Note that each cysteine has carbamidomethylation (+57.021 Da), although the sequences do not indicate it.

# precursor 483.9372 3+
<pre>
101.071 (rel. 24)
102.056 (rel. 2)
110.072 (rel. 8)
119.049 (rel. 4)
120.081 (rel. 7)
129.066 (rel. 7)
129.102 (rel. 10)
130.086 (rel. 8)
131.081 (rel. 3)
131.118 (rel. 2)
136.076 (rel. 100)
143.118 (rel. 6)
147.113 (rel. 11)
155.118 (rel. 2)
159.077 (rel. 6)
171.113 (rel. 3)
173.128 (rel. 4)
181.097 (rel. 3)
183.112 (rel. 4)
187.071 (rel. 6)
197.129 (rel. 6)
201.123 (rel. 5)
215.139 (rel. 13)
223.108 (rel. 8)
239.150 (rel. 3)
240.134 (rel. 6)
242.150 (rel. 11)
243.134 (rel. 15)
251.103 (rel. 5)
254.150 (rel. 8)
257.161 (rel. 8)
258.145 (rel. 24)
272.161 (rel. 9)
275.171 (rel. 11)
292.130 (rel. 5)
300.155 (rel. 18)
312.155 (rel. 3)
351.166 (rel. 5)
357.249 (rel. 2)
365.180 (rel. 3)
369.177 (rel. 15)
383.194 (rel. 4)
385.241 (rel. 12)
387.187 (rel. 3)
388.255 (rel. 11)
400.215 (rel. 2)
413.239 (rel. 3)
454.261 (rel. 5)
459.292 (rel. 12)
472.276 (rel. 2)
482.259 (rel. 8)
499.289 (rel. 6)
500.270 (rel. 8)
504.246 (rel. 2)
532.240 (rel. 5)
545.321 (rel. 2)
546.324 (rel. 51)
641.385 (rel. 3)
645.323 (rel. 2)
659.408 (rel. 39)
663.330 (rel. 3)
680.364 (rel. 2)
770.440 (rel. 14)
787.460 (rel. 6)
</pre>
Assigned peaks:
- 147.113: y1 +K
- 275.171: y2 +Q
- 388.255: y3 +L
- 459.292: y4 +A
- 546.324: y5 +S
- 659.408: y6 +L
- 787.460: y7 +Q
- 243.134: b2 +IE
- 300.155: b3 +G
- 413.239: b4 +L
- 500.270: b5 +S
- 663.330: b6 +Y
- 129.102: y1-18
- 130.086: y1-17
- 257.161: y2-18
- 258.145: y2-17
- 770.440: y7-17
- 482.259: b5-18
- 645.323: b6-18
- 215.139: a2
- 272.161: a3
- 385.241: a4
- 472.276: a5
- 131.081: internal-SA-28
- 143.118: internal-GL-28
- 159.077: internal-SA
- 171.113: internal-GL
- 173.128: internal-LS-28
- 183.112: internal-LS-18
- 187.071: internal-EG
- 201.123: internal-LS
- 223.108: internal-SY-28
- 242.150: internal-QL
- 251.103: internal-SY
- 292.130: internal-YQ
- 387.187: internal-EGLS
- 400.215: internal-QLSA
- 101.071: imm. Q
- 102.056: imm. E
- 136.076: imm. Y
Matches:
1. IEGLSYQLSALQK (confidence 99%)
Modified residues: none | Chemical formula: C65H108N16O21 | Theoretical neutral mass: 1448.7875 Da | Cleavages seen: 11 of 12 | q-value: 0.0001 | Neutral mass: 1448.790 Da | Order not fixed by the main ion series: I1-E2

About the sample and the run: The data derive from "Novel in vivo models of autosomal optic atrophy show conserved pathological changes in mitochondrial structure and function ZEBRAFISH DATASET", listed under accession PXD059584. Sample organism: Danio rerio. The sample: material: larval heads. Protein digestion was performed with trypsin. Acquisition was done on Q Exactive. Fragment m/z values are singly charged equivalents where a charge could be assigned, and as recorded otherwise.